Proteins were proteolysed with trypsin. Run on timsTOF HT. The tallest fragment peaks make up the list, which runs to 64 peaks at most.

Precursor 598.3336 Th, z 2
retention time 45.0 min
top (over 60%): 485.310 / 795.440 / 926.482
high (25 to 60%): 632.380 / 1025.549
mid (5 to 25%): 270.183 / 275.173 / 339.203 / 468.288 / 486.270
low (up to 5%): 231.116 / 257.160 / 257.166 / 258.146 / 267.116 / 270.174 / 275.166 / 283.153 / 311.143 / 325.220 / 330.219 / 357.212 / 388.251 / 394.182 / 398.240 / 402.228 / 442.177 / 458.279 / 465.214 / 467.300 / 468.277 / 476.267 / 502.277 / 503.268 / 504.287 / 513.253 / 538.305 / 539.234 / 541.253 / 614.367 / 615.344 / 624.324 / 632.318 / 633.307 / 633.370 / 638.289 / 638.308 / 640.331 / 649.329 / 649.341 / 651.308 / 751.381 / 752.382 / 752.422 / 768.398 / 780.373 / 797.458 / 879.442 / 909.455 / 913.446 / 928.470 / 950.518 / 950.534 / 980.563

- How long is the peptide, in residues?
  Its length is 10 residues.

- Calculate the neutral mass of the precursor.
  1194.653 Da. Working: subtract the proton mass 1.00728 from the m/z, then multiply by 2.

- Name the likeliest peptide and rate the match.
  AVVMYFPIQK (high, 99%)

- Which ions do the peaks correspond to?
  231.116: internal-VM
257.160: y2-H2O
258.146: y2-NH3
270.183: b3
275.173: y2
339.203: internal-PIQ
388.251: y3
394.182: internal-VMY
442.177: internal-MYF
467.300: y4-H2O
468.277: y4-NH3
485.310: y4
486.270: internal-FPIQ
539.234: internal-MYFP
541.253: internal-VMYF
615.344: y5-NH3
632.380: y5
795.440: y6
909.455: y7-NH3
926.482: y7
1025.549: y8

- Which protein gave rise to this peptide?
  2,3,4,5-tetrahydropyridine-2,6-dicarboxylate N-succinyltransferase (D1632_10900, A0A3M7LCY1), residues 57 to 66; number of other genes with the same peptide: 1.

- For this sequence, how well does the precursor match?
  The calculated m/z comes out at 598.3308, for an error of +4.6 ppm.